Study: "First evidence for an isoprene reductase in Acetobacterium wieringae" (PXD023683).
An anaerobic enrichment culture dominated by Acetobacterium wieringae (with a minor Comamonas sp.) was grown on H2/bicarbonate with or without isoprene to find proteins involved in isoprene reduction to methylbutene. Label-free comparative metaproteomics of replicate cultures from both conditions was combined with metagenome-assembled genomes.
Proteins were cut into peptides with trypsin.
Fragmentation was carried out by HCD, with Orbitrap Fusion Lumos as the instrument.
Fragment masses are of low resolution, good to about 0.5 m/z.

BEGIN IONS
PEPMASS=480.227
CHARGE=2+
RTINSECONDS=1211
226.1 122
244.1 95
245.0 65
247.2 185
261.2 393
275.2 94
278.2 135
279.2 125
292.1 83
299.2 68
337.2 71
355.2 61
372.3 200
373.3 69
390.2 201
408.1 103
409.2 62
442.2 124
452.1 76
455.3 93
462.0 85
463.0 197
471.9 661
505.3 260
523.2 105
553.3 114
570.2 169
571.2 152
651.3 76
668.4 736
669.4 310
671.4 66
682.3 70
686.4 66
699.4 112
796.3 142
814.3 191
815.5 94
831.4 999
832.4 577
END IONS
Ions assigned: 261.2: y2, 390.2: y3, 505.3: y4, 668.4: y5, 831.4: y6, 292.1: b2, 455.3: b3, 570.2: b4, 699.4: b5, 651.3: y5-NH3, 814.3: y6-NH3, 275.2: b2-NH3, 553.3: b4-NH3, 682.3: b5-NH3, 796.3: b6-NH3, 671.4: a5, 244.1: y2-NH3 or y4-H2O 2+, 669.4: y5 isotope, 815.5: y6-NH3 isotope, 832.4: y6 isotope
Sequence: KYYDENK (99%)
Matched intensity: 64%
Cleavages seen: 5 of 6
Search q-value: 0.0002
Stretches of unproven order: N6-K7